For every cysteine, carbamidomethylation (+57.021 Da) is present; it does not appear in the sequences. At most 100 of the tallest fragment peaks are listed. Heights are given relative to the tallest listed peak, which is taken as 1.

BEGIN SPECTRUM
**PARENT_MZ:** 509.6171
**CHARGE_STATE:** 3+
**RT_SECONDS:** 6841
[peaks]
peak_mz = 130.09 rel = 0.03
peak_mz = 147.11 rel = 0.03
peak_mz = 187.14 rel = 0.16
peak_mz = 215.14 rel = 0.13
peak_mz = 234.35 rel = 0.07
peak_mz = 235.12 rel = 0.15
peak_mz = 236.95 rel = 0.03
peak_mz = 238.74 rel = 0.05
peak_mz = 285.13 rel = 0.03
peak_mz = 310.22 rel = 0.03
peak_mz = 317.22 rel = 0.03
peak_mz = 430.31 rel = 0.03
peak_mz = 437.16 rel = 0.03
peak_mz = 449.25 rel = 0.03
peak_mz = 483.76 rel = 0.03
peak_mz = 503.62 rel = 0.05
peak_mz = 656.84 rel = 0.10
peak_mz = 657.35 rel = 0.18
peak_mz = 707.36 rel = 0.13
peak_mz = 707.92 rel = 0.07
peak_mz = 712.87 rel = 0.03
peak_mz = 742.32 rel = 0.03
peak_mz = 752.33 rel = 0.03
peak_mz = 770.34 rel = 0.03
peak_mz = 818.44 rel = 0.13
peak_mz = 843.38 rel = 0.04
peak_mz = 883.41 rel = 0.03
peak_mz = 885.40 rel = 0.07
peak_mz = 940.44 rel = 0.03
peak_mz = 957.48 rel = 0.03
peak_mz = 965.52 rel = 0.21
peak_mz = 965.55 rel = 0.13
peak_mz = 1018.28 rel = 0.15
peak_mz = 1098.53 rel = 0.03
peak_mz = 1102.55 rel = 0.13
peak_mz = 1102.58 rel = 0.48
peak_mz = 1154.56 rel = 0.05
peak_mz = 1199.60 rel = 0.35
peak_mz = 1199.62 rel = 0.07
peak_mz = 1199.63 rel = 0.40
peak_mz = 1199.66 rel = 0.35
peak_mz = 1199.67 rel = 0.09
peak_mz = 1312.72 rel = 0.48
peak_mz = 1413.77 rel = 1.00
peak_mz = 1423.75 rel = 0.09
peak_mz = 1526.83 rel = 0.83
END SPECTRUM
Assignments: 147.11 [y1 +K] | 317.22 [y3 +GL] | 430.31 [y4 +L] | 818.44 [y7 +CEV] | 965.52 [y8 +F] | 1102.58 [y9 +H] | 1199.62 [y10 +P] | 1312.72 [y11 +L] | 1413.77 [y12 +T] | 215.14 [b2 +IT] | 187.14 [a2] | 503.62 [precursor-H2O+++] | 235.12 [PH internal] | 449.25 [TLPH internal] | 770.34 [PHFCEV internal]
Top candidate: ITLPHFCEVLGLK - 0.99
Mods: only the fixed ones | Formula: C71H115N17O18S | Calculated mass: 1525.8327 Da | Precursor mass error: -2.1 ppm | Explained intensity: 45% | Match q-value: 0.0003 | Taxon: Fasciola hepatica | Order not fixed by the main ion series: C7-V9, G11-L12

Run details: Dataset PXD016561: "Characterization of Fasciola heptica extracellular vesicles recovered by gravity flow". Organism(s): Fasciola hepatica. Experimental condition: material: extracellular vesicles from excretory-secretory products; time: adult stage, 5 h culture; extract: gravity flow dialysis isolation. The proteins had been digested by trypsin.